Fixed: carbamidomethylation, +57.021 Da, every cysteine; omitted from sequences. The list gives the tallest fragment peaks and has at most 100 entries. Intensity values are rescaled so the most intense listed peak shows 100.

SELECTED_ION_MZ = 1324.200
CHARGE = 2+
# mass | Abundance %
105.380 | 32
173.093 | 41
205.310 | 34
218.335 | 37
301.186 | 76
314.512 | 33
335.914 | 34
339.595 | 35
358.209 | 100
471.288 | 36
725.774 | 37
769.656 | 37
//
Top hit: TASGIVIPDNAAEKPDQGEVLAIGPGK
Match confidence: 0.60
Measured neutral mass: 2646.385 Da
Assignments: 173.093 b2, 301.186 y3, 358.209 y4, 471.288 y5

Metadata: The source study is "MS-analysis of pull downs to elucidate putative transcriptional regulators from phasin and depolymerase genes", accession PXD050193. In terms of species, the sample is from Cupriavidus necator H16. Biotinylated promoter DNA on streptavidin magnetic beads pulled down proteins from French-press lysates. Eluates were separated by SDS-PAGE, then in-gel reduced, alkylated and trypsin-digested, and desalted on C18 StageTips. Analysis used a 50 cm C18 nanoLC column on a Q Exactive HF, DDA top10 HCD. Protease used: trypsin. For these measurements the instrument was Q Exactive HF. Multiply charged fragments may be listed at their singly charged m/z, since the data were charge-deconvoluted.